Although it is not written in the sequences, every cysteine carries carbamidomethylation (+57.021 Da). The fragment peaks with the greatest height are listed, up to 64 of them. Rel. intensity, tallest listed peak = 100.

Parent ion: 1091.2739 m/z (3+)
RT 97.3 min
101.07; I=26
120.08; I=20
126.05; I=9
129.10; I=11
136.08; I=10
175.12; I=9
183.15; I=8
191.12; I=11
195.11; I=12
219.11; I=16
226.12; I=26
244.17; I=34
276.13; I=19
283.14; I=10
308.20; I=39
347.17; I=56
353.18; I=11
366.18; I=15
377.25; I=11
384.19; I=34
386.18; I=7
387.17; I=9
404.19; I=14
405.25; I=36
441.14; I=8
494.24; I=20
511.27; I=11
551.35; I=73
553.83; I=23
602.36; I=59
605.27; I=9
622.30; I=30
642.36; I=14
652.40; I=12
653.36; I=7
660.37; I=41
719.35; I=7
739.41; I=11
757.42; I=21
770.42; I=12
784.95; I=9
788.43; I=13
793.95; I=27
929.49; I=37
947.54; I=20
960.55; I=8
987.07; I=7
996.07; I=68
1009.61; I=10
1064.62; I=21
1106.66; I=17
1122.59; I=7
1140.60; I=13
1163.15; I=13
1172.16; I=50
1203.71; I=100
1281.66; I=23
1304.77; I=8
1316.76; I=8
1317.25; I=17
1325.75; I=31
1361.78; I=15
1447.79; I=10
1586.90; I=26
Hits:
- AFQFQPPLPPGTPPPLPQGTPPPLFTPPLPK | 0.99
Mods: none | Elemental formula: C161H239N35O38 | Calculated monoisotopic mass: 3270.7845 Da | Error: +4.7 ppm | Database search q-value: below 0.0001 | Protein match: Zinc finger CCHC domain-containing protein 8 (Zcchc8, Q9CYA6) | Location: 463-493 | Protein's organism: Mus musculus | Order not shown by the fragments: A1-F2, P7-L8, P9-T12, P14-L16, P17-Q18, P23-F25, P27-L29, P30-K31
Fragment assignments: [(101.07, "immonium Q"), (120.08, "immonium F"), (129.10, "y_1-H2O"), (191.12, "a_2"), (195.11, "internal-PP"), (219.11, "b_2"), (226.12, "internal-QP"), (244.17, "y_2"), (276.13, "internal-FQ"), (283.14, "internal-PQG"), (308.20, "internal-PPL"), (347.17, "b_3"), (353.18, "internal-PPGT"), (384.19, "internal-PQGT"), (404.19, "internal-QFQ"), (405.25, "internal-PPLP"), (494.24, "b_4"), (551.35, "y_5"), (553.83, "y_10++"), (602.36, "y_11++"), (605.27, "b_5-NH3"), (622.30, "b_5"), (652.40, "y_6"), (719.35, "b_6"), (784.95, "y_15-H2O++"), (793.95, "y_15++"), (929.49, "b_8"), (947.54, "y_18++"), (987.07, "y_19-H2O++"), (996.07, "y_19++"), (1009.61, "y_9"), (1106.66, "y_10"), (1163.15, "y_23-H2O++"), (1172.16, "y_23++"), (1203.71, "y_11"), (1281.66, "b_12"), (1304.77, "y_12"), (1325.75, "y_26++"), (1361.78, "y_13"), (1586.90, "y_15")]

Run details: The sample material stems from Mus musculus. Digestion enzyme: trypsin. MS used: Q Exactive HF.